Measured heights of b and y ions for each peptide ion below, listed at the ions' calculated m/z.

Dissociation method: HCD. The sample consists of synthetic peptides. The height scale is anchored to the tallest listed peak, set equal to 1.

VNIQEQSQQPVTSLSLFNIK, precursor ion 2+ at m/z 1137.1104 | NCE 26
<pre>
147.113/0.03 y1
214.119/0.14 b2
260.197/0.06 y2
327.203/0.09 b3
374.240/0.25 y3
455.261/0.12 b4
521.308/0.23 y4
584.304/0.16 b5
634.392/0.10 y5
712.362/0.17 b6
721.424/0.30 y6
799.394/0.10 b7
834.508/0.09 y7
845.462/0.02 y15++
909.983/0.01 y16++
921.540/0.20 y8
927.453/0.18 b8
974.013/0.09 y17++
1022.588/0.25 y9
1030.555/0.05 y18++
1055.512/0.51 b9
1121.656/0.02 y10
1152.564/0.01 b10
1218.709/1.00 y11
1251.633/0.06 b11
1346.768/0.23 y12
1352.680/0.02 b12
1474.826/0.08 y13
1552.797/0.01 b14
1561.858/0.12 y14
1689.917/0.04 y15
1818.960/0.02 y16
</pre>

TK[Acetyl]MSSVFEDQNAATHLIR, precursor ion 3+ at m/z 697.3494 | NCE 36
<pre>
175.119/0.38 y1
269.677/0.05 y4++
272.160/1.00 b2
288.203/0.18 y2
401.287/0.21 y3
403.201/0.26 b3
538.346/0.31 y4
569.802/0.04 y10++
639.394/0.43 y5
676.333/0.05 b6
707.857/0.06 y12++
710.431/0.64 y6
781.468/0.53 y7
895.511/0.49 y8
1023.569/0.39 y9
1138.596/0.51 y10
1267.639/0.37 y11
1414.707/0.37 y12
</pre>

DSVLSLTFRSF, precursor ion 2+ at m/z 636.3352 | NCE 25
<pre>
166.086/0.07 y1
203.066/0.12 b2
253.118/0.18 y2
302.135/0.65 b3
385.713/0.01 y6++
409.219/0.12 y3
415.219/0.29 b4
485.771/0.08 y8++
502.251/0.13 b5
510.280/0.04 b9++
535.306/0.05 y9++
553.796/0.02 b10++
556.288/0.30 y4
615.335/0.03 b6
657.336/0.61 y5
716.383/0.04 b7
770.420/0.37 y6
857.452/1.00 y7
970.536/0.47 y8
1019.552/0.11 b9
1069.604/0.03 y9
1106.584/0.03 b10
</pre>

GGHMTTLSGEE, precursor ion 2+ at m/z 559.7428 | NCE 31
<pre>
148.060/1.00 y1
252.109/0.15 b3
277.103/0.08 y2
334.124/0.11 y3
383.150/0.16 b4
393.184/0.02 b8++
421.157/0.14 y4
421.695/0.03 b9++
484.197/0.14 b5
486.216/0.03 b10++
585.245/0.17 b6
635.288/0.02 y6
698.329/0.30 b7
785.361/0.25 b8
842.383/0.26 b9
971.425/0.28 b10
</pre>

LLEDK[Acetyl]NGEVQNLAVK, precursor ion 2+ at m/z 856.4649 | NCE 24
<pre>
147.113/0.71 y1
227.175/0.37 b2
246.181/0.13 y2
317.218/0.60 y3
430.302/0.10 y4
544.345/0.35 y5
641.350/0.35 b5
672.404/0.49 y6
678.859/0.16 y12++
698.359/0.20 b12++
743.381/0.45 y13++
755.393/0.17 b6
771.472/0.38 y7
957.536/1.00 y9
1071.579/0.89 y10
1241.685/0.20 y11
1356.712/0.54 y12
1485.754/0.36 y13
</pre>

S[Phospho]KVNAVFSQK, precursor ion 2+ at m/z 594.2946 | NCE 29
<pre>
147.113/0.18 y1
275.171/0.05 y2
296.101/0.03 b2
362.203/0.19 y3
395.169/0.05 b3
509.272/0.25 y4
510.795/0.09 y9++
608.340/0.16 y5
679.377/0.20 y6
793.420/1.00 y7
892.489/0.65 y8
</pre>

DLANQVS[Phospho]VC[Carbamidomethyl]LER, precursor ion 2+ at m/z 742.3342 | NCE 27
<pre>
175.119/0.23 y1
229.118/0.72 b2
300.155/0.33 b3
304.162/0.21 y2
414.198/0.26 b4
417.246/0.13 y3
535.739/0.10 y8++
542.257/0.35 b5
577.276/0.70 y4
592.760/0.21 y9++
628.279/0.23 y10++
641.325/0.18 b6
676.345/0.34 y5
843.343/1.00 y6
942.411/0.34 y7
1070.470/0.08 y8
1184.513/0.26 y9
1255.550/0.10 y10
</pre>

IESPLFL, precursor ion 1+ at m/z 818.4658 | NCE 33
<pre>
243.134/0.22 b2
279.170/0.85 y2
330.166/0.26 b3
427.219/0.40 b4
489.307/1.00 y4
540.303/0.27 b5
576.339/0.36 y5
687.371/0.18 b6
</pre>

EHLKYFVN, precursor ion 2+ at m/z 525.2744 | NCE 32
<pre>
133.061/0.72 y1
232.129/0.20 y2
267.109/1.00 b2
380.193/0.32 b3
409.713/0.10 b6++
459.248/0.20 b7++
460.753/0.18 y7++
670.356/0.15 y5
671.351/0.20 b5
783.440/0.35 y6
818.420/0.26 b6
917.488/0.11 b7
</pre>

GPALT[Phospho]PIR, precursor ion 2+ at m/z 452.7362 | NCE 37
<pre>
155.081/0.89 b2
175.119/0.47 y1
226.119/0.53 b3
288.203/0.06 y2
339.203/0.03 b4
385.256/1.00 y3
424.225/0.03 y7++
679.354/0.05 y5
750.391/0.12 y6
</pre>

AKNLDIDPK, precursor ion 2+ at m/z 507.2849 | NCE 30
<pre>
147.113/0.10 y1
200.139/0.01 b2
244.166/1.00 y2
314.182/0.12 b3
359.193/0.03 y3
427.266/0.08 b4
471.766/0.03 y8++
472.277/0.06 y4
542.293/0.05 b5
587.304/0.08 y5
655.377/0.04 b6
700.388/0.30 y6
770.404/0.19 b7
</pre>

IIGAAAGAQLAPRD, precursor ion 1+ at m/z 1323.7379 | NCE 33
<pre>
387.199/0.79 y3
426.271/0.20 b5
458.236/0.41 y4
497.308/0.36 b6
554.330/0.35 b7
571.320/0.23 y5
625.367/0.63 b8
753.425/0.84 b9
770.416/0.19 y7
827.437/0.24 y8
866.509/0.60 b10
937.547/0.29 b11
1097.570/0.20 y12
1190.700/1.00 b13
1210.654/0.17 y13
</pre>

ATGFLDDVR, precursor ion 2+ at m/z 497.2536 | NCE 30
<pre>
173.092/0.41 b2
175.119/0.08 y1
230.114/0.03 b3
274.187/0.74 y2
309.166/0.04 y5++
377.182/0.05 b4
382.701/0.07 y6++
389.214/0.15 y3
411.211/0.02 y7++
461.735/0.06 y8++
504.241/0.47 y4
617.325/0.70 y5
764.394/0.20 y6
821.415/1.00 y7
922.463/0.04 y8
</pre>